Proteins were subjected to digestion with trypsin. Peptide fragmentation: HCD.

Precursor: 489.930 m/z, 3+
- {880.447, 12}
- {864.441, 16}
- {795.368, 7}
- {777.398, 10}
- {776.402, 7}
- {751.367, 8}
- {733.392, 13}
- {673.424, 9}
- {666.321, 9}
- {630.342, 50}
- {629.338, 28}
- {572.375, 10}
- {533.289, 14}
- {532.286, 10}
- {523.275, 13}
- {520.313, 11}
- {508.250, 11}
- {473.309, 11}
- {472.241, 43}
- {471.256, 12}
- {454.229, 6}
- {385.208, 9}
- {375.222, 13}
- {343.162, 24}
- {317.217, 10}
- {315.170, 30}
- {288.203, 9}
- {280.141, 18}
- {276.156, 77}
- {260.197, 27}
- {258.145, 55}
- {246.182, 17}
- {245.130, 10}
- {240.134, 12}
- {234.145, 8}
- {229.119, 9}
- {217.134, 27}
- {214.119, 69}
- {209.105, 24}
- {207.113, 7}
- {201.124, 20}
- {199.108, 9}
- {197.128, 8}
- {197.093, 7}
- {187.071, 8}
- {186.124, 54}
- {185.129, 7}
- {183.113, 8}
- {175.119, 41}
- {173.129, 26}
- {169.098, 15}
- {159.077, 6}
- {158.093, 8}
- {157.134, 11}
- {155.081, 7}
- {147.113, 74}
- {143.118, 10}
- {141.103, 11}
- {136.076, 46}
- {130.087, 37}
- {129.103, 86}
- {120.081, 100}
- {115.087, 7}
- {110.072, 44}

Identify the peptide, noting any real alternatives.
AHALDTGETVNVLK, 99%

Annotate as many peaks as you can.
mz,ion
147.113,y1
260.197,y2
473.309,y4
572.375,y5
673.424,y6
630.342,y12^2+
209.105,b2
280.141,b3
508.250,b5
666.321,b7
795.368,b8
129.103,y1-18
130.087,y1-17
110.072,imm H

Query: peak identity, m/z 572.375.
The signal at m/z 572.375 is annotated y5: the last 5 residues (VNVLK), charge 1+.